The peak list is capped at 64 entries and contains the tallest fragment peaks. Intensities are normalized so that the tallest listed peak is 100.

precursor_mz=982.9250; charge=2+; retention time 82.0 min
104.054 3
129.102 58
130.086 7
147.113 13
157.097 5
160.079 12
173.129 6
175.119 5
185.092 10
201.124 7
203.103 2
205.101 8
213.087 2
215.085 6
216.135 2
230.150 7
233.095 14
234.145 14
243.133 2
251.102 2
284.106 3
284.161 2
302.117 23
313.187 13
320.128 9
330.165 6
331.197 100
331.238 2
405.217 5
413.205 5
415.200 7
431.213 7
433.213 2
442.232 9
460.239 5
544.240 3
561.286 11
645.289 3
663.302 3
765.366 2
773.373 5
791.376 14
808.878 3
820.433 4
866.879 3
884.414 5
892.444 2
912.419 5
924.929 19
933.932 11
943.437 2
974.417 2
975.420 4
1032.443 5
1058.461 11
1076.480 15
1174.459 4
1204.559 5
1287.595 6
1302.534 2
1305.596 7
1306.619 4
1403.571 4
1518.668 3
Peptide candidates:
1) MTSLETKTS(ph)DTETEPSK | 90%
2) MTSLETKTSDT(ph)ETEPSK | 5%
Calculated monoisotopic mass: 1963.8333 Da
Precursor mass error: +1.1 ppm
Share of listed intensity explained: 78%
Cleavages seen: 11 of 16
Protein: Proliferation marker protein Ki-67 (MKI67, P46013)
Observed mass: 1963.835 Da
Stretches of unproven order: M1-T2, E5-T6, K7-T8, S9-D10, T11-E12
Assignments (best match): 104.054 -> immonium M | 129.102 -> y1-H2O+ | 130.086 -> y1-NH3+ | 147.113 -> y1+ | 157.097 -> int PS-CO | 173.129 -> int SL-CO | 185.092 -> int PS | 201.124 -> int SL | 205.101 -> a2+ | 215.085 -> b2-H2O+ | 216.135 -> y2-H2O+ | 230.150 -> int TK | 233.095 -> b2+ | 234.145 -> y2+ | 243.133 -> int LE | 302.117 -> b3-H2O+ | 313.187 -> y3-H2O+ | 320.128 -> b3+ | 330.165 -> int SLE | 331.197 -> y3+ | 405.217 -> a4+ | 415.200 -> b4-H2O+ | 431.213 -> int TSLE | 433.213 -> b4+ | 442.232 -> y4-H2O+ | 460.239 -> y4+ | 544.240 -> b5-H2O+ | 561.286 -> y5+ | 645.289 -> b6-H2O+ | 663.302 -> b6+ | 791.376 -> y7+ | 866.879 -> y15++ | 892.444 -> b8+ | 933.932 -> precursor-H3PO4++ | 974.417 -> precursor-NH3++ | 975.420 -> y9-H3PO4+ | 1076.480 -> b10-H3PO4+ | 1174.459 -> b10+ | 1204.559 -> y11-H3PO4+ | 1302.534 -> y11+

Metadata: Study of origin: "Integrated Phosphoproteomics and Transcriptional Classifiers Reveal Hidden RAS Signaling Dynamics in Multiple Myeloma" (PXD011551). Sample source (organism): Homo sapiens. Recorded for this sample: health: multiple myeloma; strain: AMO-1; extract: phosphopeptide enrichment (Fe3+-IMAC). Proteolysis was carried out with trypsin. Mass spectrometer: Q Exactive Plus. Fragmentation method: HCD.